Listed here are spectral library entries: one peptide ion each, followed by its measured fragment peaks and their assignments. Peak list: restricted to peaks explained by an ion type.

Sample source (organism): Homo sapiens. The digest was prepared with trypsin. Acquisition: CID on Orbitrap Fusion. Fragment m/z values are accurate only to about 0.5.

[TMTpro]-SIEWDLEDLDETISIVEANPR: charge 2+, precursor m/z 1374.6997
457.32	9	y4
505.31	10	b2
586.35	16	y5
634.41	42	b3
685.41	26	y6
686.38	11	y6 M+1
792.48	8	a4
798.46	12	y7
820.51	17	b4
821.48	8	b4 M+1
885.49	60	y8
886.50	26	y8 M+1
935.49	100	b5
936.50	36	b5 M+1
998.63	16	y9
999.51	9	y9 M+1
1048.67	29	b6
1049.66	10	b6 M+1
1099.67	39	y10
1100.69	21	y10 M+1
1177.65	48	b7
1178.70	22	b7 M+1
1210.73	13	y11-H2O
1228.72	96	y11
1229.76	59	y11 M+1
1292.66	87	b8
1293.66	62	b8 M+1
1343.92	58	y12
1405.77	22	b9
1406.80	13	b9 M+1
1456.82	80	y13
1457.77	68	y13 M+1
1520.79	66	b10
1521.75	46	b10 M+1
1571.83	40	y14
1572.84	40	y14 M+1
1649.86	26	b11
1650.78	16	b11 M+1
1700.85	26	y15
1701.85	25	y15 M+1
1750.87	14	b12
1751.81	11	b12 M+1
1813.90	73	y16
1814.93	80	y16 M+1
1845.97	23	b13-H2O
1846.91	20	b13-H2O M+1
1863.98	17	b13
1864.93	14	b13 M+1
1928.95	25	y17
1929.95	31	y17 M+1
Certainty: 0.99

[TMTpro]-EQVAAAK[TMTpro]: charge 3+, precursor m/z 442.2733
297.24	8	y3++
331.27	9	b3++
332.83	8	y4++
366.83	43	b4++
402.23	100	b5++
433.40	3	y1-H2O
436.42	4	prec-H2O+++
451.32	35	y1
452.25	7	y1 M+1
522.39	21	y2
523.32	4	y2 M+1
593.41	11	y3
594.38	3	y3 M+1
661.43	5	b3
662.37	1	b3 M+1
732.48	5	b4
733.53	1	b4 M+1
803.50	1	b5
Certainty: 0.99

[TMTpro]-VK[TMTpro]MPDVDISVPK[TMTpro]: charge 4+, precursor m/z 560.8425
274.78	28	y2++
451.31	3	y1
484.39	11	b3++
532.84	2	b4++
548.36	100	y2
549.34	29	y2 M+1
590.41	3	b5++
640.03	15	b6++
697.56	29	b7++
754.06	5	b8++
788.63	82	b9-H2O++
847.15	29	b10++
Certainty: 0.99